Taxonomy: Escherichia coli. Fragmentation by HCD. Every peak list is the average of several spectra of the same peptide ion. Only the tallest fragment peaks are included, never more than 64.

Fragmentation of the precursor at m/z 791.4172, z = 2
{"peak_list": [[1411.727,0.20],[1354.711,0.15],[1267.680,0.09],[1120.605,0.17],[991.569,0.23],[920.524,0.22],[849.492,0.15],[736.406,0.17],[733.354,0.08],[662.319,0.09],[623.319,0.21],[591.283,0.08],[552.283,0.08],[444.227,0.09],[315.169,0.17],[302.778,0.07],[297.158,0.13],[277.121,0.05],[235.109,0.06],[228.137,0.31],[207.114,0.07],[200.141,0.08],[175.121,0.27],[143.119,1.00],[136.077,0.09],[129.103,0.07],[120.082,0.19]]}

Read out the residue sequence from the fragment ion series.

Precursor neutral mass is 1580.820 Da (m/z 791.4172, charge state 2+).

y ions read from the C-terminal end; the starting point is water plus a proton (19.018):
y1 175.121: +156.103 = R
y ion 552.283: +377.162 = residues left unassigned
y ion 623.319: +71.036 = A
y ion 736.406: +113.087 = L/I
y ion 849.492: +113.086 = L/I
y ion 920.524: +71.032 = A
y ion 991.569: +71.045 = A
y ion 1120.605: +129.036 = E
y ion 1267.680: +147.075 = F
y ion 1354.711: +87.031 = S
y ion 1411.727: +57.016 = G
Intact peptide (MH+) less the final y ion: 170.10 = a gap that fits A + V, or G + L/I (order open)

b series, N-terminal end first, starting from the mass of a proton (1.007):
b2 228.137: +227.130 = a gap that fits A + R, or L/I + N, or Q + V (order open)
b3 315.169: +87.032 = S
b5 591.283: +276.114 = a gap that fits E + F (order open)
b6 662.319: +71.036 = A
b7 733.354: +71.035 = A

Putting the steps together: <gap 170.10>GSFEAALLA<gap 377.162>R. This is not a full sequence. Leu and Ile weigh the same, so both are written L.

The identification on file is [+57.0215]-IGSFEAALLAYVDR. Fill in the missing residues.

170.10: [+57.0215]-I, 170.106 by calculation
377.162: YVD, 377.159 by calculation
Peptide mass: 1580.820 Da (calculated).

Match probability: 99%
Ion assignments:
ion	m/z
a1	143.12
b2	228.14
y1	175.12
y9	991.57
y8	920.52
y5	623.32
y13	1411.73
imm. F	120.08
y6	736.41
b3	315.17
y10	1120.61
y7	849.49
y12	1354.71
b3-H2O	297.16
y11	1267.68
b6	662.32
imm. Y	136.08
b4-H2O	444.23
b5	591.28
a2	200.14
b7	733.35
y4	552.28
internal SF-CO	207.11
internal SF	235.11
internal FE	277.12